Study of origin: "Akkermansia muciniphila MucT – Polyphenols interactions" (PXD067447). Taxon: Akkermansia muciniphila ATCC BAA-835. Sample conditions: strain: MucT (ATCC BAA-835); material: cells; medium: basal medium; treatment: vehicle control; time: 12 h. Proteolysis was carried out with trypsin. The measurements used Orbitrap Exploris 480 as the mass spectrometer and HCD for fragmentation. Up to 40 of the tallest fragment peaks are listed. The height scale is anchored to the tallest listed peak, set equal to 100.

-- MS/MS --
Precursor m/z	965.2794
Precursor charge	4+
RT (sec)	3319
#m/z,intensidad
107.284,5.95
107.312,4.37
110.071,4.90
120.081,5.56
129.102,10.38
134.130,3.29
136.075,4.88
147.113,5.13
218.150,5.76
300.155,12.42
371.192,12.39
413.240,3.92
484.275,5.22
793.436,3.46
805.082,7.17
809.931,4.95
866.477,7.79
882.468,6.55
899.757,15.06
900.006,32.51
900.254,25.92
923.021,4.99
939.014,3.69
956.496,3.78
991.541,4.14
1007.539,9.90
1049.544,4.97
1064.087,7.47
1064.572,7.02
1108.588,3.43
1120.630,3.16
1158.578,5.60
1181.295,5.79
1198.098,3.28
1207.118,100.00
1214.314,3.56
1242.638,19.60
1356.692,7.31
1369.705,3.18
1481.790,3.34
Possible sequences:
- FDLRPIPSEIIAEHLLHIASAEGVSLSREAAFAVAK (prob. 90%)
PTMs: none; Bond coverage: 11 of 35; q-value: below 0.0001; Protein match: DNA polymerase III subunit gamma/tau (dnaX, B2URG8); Location: 173-208; Organism: Akkermansia muciniphila; Precursor neutral mass: 3857.088 Da
Fragment ions: 110.071 = imm H, 120.081 = imm F, 129.102 = y1-H2O+, 147.113 = y1+, 218.150 = y2+, 809.931 = b14++, 866.477 = b15++, 882.468 = y18++, 899.757 = y34++++, 900.006 = y34++++ isotope, 900.254 = y34++++ 2nd isotope, 923.021 = b16++, 939.014 = y19++, 991.541 = b17++, 1007.539 = y20++, 1064.087 = y21++, 1108.588 = b31+++, 1120.630 = y22++, 1181.295 = b33+++, 1214.314 = b34+++, 1481.790 = b13+
Probable co-eluting peptide: IADLAPSMTALDSIKASMLGMYEKLAR, charge 3, m/z 966.17; its peaks: 300.155 = b3+, 413.240 = b4+, 484.275 = b5+, 1369.705 = y12+